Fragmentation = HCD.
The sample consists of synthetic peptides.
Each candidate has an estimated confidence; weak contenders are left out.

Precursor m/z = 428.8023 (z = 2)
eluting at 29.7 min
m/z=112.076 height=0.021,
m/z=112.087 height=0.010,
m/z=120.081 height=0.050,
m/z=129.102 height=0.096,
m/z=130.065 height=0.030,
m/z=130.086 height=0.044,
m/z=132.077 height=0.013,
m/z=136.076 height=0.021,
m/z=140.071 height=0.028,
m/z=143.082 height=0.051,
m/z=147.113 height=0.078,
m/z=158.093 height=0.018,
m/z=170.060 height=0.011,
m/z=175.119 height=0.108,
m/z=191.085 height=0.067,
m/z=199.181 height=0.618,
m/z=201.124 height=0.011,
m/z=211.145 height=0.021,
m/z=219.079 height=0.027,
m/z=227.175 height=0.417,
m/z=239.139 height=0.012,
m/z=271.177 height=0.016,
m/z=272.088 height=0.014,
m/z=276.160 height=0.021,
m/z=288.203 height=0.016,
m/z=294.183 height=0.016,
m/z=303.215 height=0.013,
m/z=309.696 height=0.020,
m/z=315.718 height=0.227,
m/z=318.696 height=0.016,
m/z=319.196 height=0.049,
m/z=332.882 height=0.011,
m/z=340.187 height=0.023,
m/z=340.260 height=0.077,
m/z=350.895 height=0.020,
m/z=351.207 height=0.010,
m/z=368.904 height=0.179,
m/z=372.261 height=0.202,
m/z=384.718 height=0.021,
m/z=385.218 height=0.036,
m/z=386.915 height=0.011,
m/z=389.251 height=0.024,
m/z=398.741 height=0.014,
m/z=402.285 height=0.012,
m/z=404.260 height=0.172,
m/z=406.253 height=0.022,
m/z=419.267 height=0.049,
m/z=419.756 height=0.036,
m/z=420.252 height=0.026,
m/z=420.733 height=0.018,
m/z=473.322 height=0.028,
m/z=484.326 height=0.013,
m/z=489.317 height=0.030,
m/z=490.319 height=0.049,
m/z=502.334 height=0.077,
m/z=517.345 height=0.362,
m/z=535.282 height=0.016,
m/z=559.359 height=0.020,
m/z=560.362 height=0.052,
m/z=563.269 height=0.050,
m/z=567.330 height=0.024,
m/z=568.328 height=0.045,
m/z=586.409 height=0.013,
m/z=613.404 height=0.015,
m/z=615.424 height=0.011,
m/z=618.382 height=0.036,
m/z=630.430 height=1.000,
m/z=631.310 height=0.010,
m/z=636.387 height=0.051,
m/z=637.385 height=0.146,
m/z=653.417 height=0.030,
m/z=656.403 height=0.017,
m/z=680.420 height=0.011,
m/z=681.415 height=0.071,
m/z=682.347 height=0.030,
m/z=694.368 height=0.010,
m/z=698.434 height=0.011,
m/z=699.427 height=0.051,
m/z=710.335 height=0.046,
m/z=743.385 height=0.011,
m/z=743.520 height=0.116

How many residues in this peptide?
7 amino acid residues.

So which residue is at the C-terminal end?
K, that is, lysine.

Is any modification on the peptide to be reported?
No modifications to list.

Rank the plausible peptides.
LLLITRK
ID confidence: 0.99

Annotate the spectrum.
y1 +K at 147.113 | y2 +R at 303.215 | y3 +T at 404.260 | y4 +I at 517.345 | y5 +L at 630.430 | y5(2+) at 315.718 | y6 +L at 743.520 | y6(2+) at 372.261 | b2 +LL at 227.175 | b3 +L at 340.260 | y1-H2O at 129.102 | y1-NH3 at 130.086 | y5-NH3 at 613.404 | a2 at 199.181 | int(LITR) at 484.326 | imm R-NH3 at 112.087

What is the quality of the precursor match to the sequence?
Expected m/z 428.8026; deviation -0.6 ppm.

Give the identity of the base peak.
That's y5 at m/z 630.430, in other words the last 5 residues (LITRK), charge 1+.